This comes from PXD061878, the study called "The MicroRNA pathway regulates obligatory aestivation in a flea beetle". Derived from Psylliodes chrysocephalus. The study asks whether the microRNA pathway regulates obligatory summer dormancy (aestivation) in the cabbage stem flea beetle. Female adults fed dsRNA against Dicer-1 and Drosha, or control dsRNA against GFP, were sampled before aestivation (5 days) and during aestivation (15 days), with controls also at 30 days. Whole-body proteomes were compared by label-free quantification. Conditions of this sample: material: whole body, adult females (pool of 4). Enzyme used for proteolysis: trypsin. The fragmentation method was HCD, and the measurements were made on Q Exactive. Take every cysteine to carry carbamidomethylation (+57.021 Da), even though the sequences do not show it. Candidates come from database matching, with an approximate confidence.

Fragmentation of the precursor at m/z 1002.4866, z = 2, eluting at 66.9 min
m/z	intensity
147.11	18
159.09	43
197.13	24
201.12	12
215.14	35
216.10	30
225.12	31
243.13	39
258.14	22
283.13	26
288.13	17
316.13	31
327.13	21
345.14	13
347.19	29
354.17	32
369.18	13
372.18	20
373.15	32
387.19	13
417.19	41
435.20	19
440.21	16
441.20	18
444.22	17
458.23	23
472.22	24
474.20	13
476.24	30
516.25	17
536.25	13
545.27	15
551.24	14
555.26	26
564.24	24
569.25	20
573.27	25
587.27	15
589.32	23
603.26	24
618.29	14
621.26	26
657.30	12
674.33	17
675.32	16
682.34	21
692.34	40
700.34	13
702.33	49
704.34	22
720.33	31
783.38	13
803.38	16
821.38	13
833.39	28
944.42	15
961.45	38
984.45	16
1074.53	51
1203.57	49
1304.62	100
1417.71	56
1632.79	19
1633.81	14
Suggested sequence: ELESQLTELQEDLEAEK
Reliability: very strong
Modifications: none; Chemical formula: C84H138N20O36; Calculated monoisotopic mass: 2002.9583 Da; Intensity explained: 54%; Bond coverage: 13 of 16; Taxon: Psylliodes chrysocephalus; Neutral mass: 2002.959 Da; Order taken from the database: E1-L2, S4-Q5, A15-E16
Identified fragments:
147.11  y1
347.19  y3
476.24  y4
589.32  y5
704.34  y6
833.39  y7
961.45  y8
1074.53  y9
1203.57  y10
1304.62  y11
1417.71  y12
1632.79  y14
243.13  b2
372.18  b3
587.27  b5
700.34  b6
258.14  y2-H2O
458.23  y4-H2O
944.42  y8-NH3
472.22  y8-H2O++
225.12  b2-H2O
354.17  b3-H2O
441.20  b4-H2O
569.25  b5-H2O
682.34  b6-H2O
783.38  b7-H2O
215.14  a2
216.10  int SQ
327.13  int ESQ-H2O
345.14  int ESQ